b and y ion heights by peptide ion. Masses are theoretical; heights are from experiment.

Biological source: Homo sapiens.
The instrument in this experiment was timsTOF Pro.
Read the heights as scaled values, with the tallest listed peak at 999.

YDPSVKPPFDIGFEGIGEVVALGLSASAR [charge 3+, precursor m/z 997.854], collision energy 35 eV
246.156	629	y2
333.188	535	y3
404.225	705	y4
491.257	511	y5
562.251	417	b5
586.835	999	y12^2+
604.341	723	y6
661.363	993	y7
690.346	294	b6
700.399	517	y15^2+
774.447	452	y8
825.396	294	b15^2+
845.484	535	y9
881.938	540	b16^2+
910.449	417	b17^2+
944.552	294	y10
974.970	65	b18^2+
1024.504	458	b19^2+
1043.621	376	y11
1074.038	711	b20^2+
1109.557	118	b21^2+
1172.663	540	y12
1194.610	546	b23^2+
1265.189	441	y25^2+

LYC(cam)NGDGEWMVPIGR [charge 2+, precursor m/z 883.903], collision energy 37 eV
232.140	999	y2
345.224	742	y3
442.277	967	y4
1159.556	726	y10
1325.529	59	b11
1592.687	299	b14

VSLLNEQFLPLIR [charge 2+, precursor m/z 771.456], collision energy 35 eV
288.203	260	y2
300.192	247	b3
413.276	250	b4
498.340	999	y4
527.319	155	b5
611.424	322	y5
656.361	198	b6
758.492	442	y6
784.420	182	b7
886.551	445	y7
931.488	272	b8
1015.594	155	y8
1044.572	158	b9
1129.636	854	y9
1141.625	229	b10
1242.720	186	y10

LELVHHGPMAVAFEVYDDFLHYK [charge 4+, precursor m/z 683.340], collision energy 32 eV
310.176	455	y2
356.218	668	b3
365.206	606	b6^2+
447.235	379	y3
455.286	417	b4
507.763	369	b9^2+
543.282	597	b10^2+
550.756	999	y8^2+
560.319	241	y4
592.345	436	b5
592.816	440	b11^2+
600.290	483	y9^2+
628.334	279	b12^2+
664.812	535	y10^2+
701.869	573	b13^2+
707.388	199	y5
729.404	488	b6
766.390	431	b14^2+
773.864	350	y12^2+
786.426	180	b7
815.924	275	b15^2+
822.414	199	y6
823.398	507	y13^2+
897.456	284	b16^2+
937.441	109	y7
1012.483	128	b18^2+
1014.519	194	b9
1070.004	473	y18^2+
1100.505	241	y8
1199.573	251	y9
1255.662	383	b12
1328.616	90	y10

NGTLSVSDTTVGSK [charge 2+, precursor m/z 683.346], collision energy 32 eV
473.235	679	b5
491.282	844	y5
592.330	886	y6
707.357	628	y7
794.389	381	y8
875.411	999	b9
893.457	669	y9
980.490	639	y10
1093.573	844	y11

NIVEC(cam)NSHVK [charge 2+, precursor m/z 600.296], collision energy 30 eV
228.134	999	b2
584.315	657	y5
744.346	747	y6
873.388	774	y7
972.457	567	y8

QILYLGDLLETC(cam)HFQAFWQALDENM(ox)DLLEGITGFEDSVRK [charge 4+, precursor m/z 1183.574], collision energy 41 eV
355.234	999	b3
489.314	555	y4
725.880	631	y13^2+
937.474	199	y8
1025.509	292	b17^2+
1184.570	514	y21^2+
1248.600	58	y22^2+
1337.670	543	y12

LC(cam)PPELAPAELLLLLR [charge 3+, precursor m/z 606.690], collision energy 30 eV
401.287	674	y3
514.371	658	y4
519.340	999	y9^2+
627.455	804	y5
710.354	503	b6
740.539	674	y6
781.391	828	b7
1037.672	179	y9

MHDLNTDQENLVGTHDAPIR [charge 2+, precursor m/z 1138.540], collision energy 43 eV
384.134	999	b3
456.293	874	y4
827.335	737	b7
866.448	350	y8
1311.563	137	b11

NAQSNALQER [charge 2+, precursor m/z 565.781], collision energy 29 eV
314.146	701	b3
401.178	263	b4
432.220	999	y3
545.304	397	y4
616.341	427	y5
699.342	590	b7
730.384	397	y6
817.416	619	y7
827.401	584	b8
945.475	824	y8